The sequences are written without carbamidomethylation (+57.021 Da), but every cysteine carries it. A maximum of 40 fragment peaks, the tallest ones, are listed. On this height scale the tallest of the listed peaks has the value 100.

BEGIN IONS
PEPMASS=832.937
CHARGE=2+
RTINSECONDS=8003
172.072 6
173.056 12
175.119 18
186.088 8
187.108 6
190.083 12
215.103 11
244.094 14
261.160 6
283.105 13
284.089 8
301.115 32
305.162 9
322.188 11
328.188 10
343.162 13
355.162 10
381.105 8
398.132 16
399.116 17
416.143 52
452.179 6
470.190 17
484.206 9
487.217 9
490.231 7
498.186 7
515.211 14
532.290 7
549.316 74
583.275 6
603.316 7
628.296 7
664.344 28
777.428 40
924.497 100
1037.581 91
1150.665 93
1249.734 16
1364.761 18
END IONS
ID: DGQDVLLFIDNIFR
Match probability: 99%
Alternative assignments: none found
Modifications: none; Matched intensity: 90%; Backbone bonds with an ion: 11 of 13; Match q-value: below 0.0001; From protein: ATP synthase subunit beta (atpD, Q8RGE2); Order not shown by the fragments: D1-G2, N11-I12
Identified fragments: 175.119: y(1) | 322.188: y(2) | 549.316: y(4) | 664.344: y(5) | 777.428: y(6) | 924.497: y(7) | 1037.581: y(8) | 1150.665: y(9) | 1249.734: y(10) | 1364.761: y(11) | 173.056: b(2) | 301.115: b(3) | 416.143: b(4) | 515.211: b(5) | 628.296: b(6) | 305.162: y(2)-NH3 | 532.290: y(4)-NH3 | 283.105: b(3)-H2O | 284.089: b(3)-NH3 | 398.132: b(4)-H2O | 399.116: b(4)-NH3 | 498.186: b(5)-NH3 | 487.217: a(5) | 186.088: internal-GQ | 187.108: internal-DV-CO | 215.103: internal-DV | 244.094: internal-QD | 261.160: internal-LF | 328.188: internal-DVL | 343.162: internal-QDV | 490.231: internal-FIDN

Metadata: The analysed material came from Fusobacterium nucleatum subsp. nucleatum ATCC 23726. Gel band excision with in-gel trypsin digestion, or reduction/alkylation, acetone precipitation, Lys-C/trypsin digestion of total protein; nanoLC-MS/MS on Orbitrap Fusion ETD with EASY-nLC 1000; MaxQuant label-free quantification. The sample: strain: ATCC 23726; material: cells; genome: NZ_CP028109.1. Peptides were generated by digestion with trypsin. Fragmentation by HCD; spectra measured on Orbitrap Fusion.